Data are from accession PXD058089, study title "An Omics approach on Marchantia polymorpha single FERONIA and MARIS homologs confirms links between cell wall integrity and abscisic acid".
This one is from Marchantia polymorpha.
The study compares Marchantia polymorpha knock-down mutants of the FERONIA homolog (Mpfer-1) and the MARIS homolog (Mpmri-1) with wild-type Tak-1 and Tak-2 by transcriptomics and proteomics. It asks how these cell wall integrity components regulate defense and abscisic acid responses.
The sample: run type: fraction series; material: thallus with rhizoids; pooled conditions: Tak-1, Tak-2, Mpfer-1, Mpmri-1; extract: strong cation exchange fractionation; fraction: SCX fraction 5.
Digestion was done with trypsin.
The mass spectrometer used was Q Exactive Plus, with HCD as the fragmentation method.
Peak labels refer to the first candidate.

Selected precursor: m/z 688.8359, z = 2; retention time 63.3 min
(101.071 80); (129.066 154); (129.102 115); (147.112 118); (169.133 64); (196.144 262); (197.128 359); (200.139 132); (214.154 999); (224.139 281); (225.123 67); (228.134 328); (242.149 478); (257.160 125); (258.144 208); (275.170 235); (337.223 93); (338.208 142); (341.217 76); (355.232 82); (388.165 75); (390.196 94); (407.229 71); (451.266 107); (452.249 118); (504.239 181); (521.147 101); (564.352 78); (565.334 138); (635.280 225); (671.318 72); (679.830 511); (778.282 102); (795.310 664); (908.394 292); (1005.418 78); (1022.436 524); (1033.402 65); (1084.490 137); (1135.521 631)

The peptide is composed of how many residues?
The peptide has 11 residues.

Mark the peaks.
y1 +K (147.112); y2 +Q (275.170); y3 +D (390.196); y4 +N (504.239); y5 +M (635.280); y6 +C(cam) (795.310); y7 +I (908.394); y8 +N (1022.436); y9 +I (1135.521); b2 +QI (242.149); b3 +I (355.232); y1-H2O (129.102); y2-H2O (257.160); y2-NH3 (258.144); y6-NH3 (778.282); y8-NH3 (1005.418); b2-H2O (224.139); b2-NH3 (225.123); b3-H2O (337.223); b3-NH3 (338.208); b4-H2O (451.266); b4-NH3 (452.249); b5-H2O (564.352); b5-NH3 (565.334); b9-H2O (1084.490); a1 (101.071); a2 (214.154); precursor-H2O²⁺ (679.830); int. IN-CO (200.139); int. IN (228.134); int. IIN (341.217); int. NIC(cam) (388.165); int. C(cam)MND (521.147)

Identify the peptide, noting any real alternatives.
1. QIINIC(cam)MNDQK: 99%